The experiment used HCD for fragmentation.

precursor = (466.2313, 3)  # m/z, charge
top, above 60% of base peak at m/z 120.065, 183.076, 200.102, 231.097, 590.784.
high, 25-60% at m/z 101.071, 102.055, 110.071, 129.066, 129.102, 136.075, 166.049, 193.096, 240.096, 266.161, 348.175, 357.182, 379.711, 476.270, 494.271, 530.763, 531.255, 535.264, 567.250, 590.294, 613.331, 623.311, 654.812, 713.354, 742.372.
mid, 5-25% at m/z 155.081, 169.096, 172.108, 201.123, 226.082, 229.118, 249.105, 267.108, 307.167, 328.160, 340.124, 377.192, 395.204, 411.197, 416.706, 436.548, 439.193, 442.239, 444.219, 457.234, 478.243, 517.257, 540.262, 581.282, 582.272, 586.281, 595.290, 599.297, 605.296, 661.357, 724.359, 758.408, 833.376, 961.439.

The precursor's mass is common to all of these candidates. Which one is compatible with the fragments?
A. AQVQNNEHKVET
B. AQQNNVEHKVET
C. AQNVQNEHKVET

Choose B, AQQNNVEHKVET. For the b and y ions, the match counts are 9 for A, 12 for B and 9 for C.

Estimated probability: 99%
Annotation: 101.071 [imm. Q], 102.055 [y1-H2O], 110.071 [imm. H], 120.065 [y1], 172.108 [a2], 183.076 [b2-NH3], 200.102 [b2], 201.123 [int(VE-CO)], 229.118 [int(VE)], 231.097 [y2-H2O], 249.105 [y2], 266.161 [int(HK)], 267.108 [int(EH)], 307.167 [y5 2+], 328.160 [b3], 348.175 [y3], 357.182 [y9 3+], 377.192 [int(EHK-H2O)], 395.204 [int(EHK)], 476.270 [y4], 478.243 [y8 2+], 494.271 [int(VEHK)], 535.264 [y9 2+], 590.294 [y10-H2O 2+], 590.784 [y10-NH3 2+], 599.297 [y10 2+], 613.331 [y5], 654.812 [y11-NH3 2+], 724.359 [y6-H2O], 742.372 [y6]